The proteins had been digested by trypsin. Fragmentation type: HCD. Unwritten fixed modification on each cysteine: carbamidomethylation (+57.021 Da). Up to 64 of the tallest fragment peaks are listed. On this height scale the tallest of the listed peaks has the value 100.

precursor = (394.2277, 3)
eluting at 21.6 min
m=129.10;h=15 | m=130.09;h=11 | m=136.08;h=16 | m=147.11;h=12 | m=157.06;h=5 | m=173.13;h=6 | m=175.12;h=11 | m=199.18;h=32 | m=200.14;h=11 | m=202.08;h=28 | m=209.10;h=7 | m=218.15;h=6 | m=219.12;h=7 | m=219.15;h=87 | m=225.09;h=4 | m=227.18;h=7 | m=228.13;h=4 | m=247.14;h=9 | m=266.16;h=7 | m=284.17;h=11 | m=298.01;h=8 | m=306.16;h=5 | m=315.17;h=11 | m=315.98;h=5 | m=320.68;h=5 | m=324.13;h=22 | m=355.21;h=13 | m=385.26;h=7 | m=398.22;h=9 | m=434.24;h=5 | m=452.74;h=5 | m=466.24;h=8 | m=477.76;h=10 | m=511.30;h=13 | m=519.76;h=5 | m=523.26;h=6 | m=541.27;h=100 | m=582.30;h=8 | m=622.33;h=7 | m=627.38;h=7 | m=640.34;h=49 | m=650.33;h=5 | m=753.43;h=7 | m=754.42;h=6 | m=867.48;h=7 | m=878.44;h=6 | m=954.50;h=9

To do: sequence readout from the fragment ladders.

Given a precursor m/z of 394.2277 and a charge of 3+, the neutral mass equals 1179.661 Da.

Starting from water plus a proton (19.018), the y series reads from the C-terminus:
y1 147.11: +128.09 = K
y2 284.17: +137.06 = H
y3 398.22: +114.05 = N
y4 511.30: +113.08 = L/I
y5 640.34: +129.04 = E
y6 753.43: +113.09 = L/I
y7 867.48: +114.05 = N
y8 954.50: +87.02 = S
MH+ - last y ion: 226.17 = perhaps L/I + L/I

These steps get as far as [226.17 Da]SNLELNHK, leaving the gaps open. Any L could be I.

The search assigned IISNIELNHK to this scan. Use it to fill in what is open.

226.17 Da is II, whose residues add up to 226.168.
Peptide mass: 1179.661 Da (calculated).

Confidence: very high, 99%
Assignments:
ion	m/z
y1	147.11
y2	284.17
y3	398.22
y4	511.30
y5	640.34
y5++	320.68
y6	753.43
y7	867.48
y7++	434.24
y8	954.50
y8++	477.76
b2	227.18
y1-H2O	129.10
y1-NH3	130.09
y2-H2O	266.16
y5-H2O	622.33
a2	199.18
ISN internal	315.17